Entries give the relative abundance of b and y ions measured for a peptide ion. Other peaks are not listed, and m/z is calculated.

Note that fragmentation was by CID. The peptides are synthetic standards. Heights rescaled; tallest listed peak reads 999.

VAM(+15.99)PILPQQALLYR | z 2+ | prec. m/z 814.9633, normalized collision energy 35
318.148   100 = b3+
338.182   30 = y2+
451.266   50 = y3+
494.782   20 = y8++
528.285   130 = b5+
551.324   10 = y9++
564.350   30 = y4+
635.388   30 = y5+
641.369   370 = b6+
656.393   440 = y11++
729.911   639 = y12++
763.446   20 = y6+
765.429   40 = y13++
866.480   10 = b8+
988.557   999 = y8+
994.539   20 = b9+
1065.576   30 = b10+
1101.641   360 = y9+
1178.660   40 = b11+
1214.726   20 = y10+
1291.744   40 = b12+
1311.778   839 = y11+
1454.808   40 = b13+

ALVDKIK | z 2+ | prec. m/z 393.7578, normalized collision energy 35
147.113   30 = y1+
185.128   330 = b2+
260.197   20 = y2+
284.197   50 = b3+
301.697   110 = y5++
358.239   160 = y6++
388.292   110 = y3+
399.224   10 = b4+
503.319   280 = y4+
527.319   20 = b5+
602.387   999 = y5+
640.403   60 = b6+
715.471   10 = y6+

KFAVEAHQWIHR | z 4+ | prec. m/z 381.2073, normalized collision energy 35
156.593   20 = y2++
175.119   50 = y1+
213.135   10 = y3++
292.824   140 = y6+++
312.178   320 = y2+
316.503   999 = y7+++
347.208   30 = b3+
366.522   10 = b9+++
370.204   60 = y5++
392.540   80 = y9+++
416.220   90 = y10+++
425.262   40 = y3+
438.733   220 = y6++
446.276   50 = b4+
449.903   20 = b11+++
456.240   20 = b8++
465.242   589 = y11+++
474.252   270 = y7++
538.773   220 = y8++
549.280   60 = b9++
575.319   110 = b5+
588.307   749 = y9++
605.822   10 = b10++
611.341   40 = y4+
623.826   240 = y10++
739.400   30 = y5+